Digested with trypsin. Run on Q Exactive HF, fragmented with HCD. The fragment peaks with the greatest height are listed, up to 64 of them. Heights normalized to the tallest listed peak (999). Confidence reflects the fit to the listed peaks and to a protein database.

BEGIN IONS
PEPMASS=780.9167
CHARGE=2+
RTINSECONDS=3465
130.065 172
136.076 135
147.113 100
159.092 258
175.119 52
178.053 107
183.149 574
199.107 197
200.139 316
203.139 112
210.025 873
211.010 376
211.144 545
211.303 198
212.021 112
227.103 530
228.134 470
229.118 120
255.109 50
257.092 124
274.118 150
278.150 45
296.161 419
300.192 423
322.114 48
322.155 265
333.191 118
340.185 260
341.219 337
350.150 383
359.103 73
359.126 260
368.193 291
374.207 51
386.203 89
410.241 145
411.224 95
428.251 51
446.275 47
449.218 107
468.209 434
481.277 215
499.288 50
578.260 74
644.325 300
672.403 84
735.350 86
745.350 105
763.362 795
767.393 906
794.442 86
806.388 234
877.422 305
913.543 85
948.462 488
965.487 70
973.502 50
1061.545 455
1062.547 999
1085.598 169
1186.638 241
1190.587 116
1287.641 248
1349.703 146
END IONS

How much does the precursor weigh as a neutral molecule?
Neutral mass: 1559.819 Da; formula: (m/z − 1.00728) × 2.

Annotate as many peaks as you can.
a(2)+ at 200.139, y(2)+ at 203.139, b(2)+ at 228.134, internal PPT-H2O at 278.150, internal PPT at 296.161, y(3)+ at 300.192, b(3)+ at 341.219, b(4)-H2O+ at 410.241, b(4)-NH3+ at 411.224, b(4)+ at 428.251, internal PPSAD at 468.209, b(5)-H2O+ at 481.277, b(5)+ at 499.288, y(8)+ at 767.393, b(8)+ at 794.442, y(10)+ at 965.487, y(11)+ at 1062.547

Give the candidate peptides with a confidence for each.
NLLSAPPTPPSADPLA
Estimated probability: 0.99
Probable second peptide in the scan: WSPELAAAC[Carbamidomethyl]ELWK, 2+, precursor 780.88. Ions: y(1)+ at 147.113, b(2)+ at 274.118, y(2)+ at 333.191, y(3)+ at 446.275, y(5)+ at 735.350, y(6)+ at 806.388, y(7)+ at 877.422, y(8)+ at 948.462, y(9)+ at 1061.545, y(10)+ at 1190.587, y(11)+ at 1287.641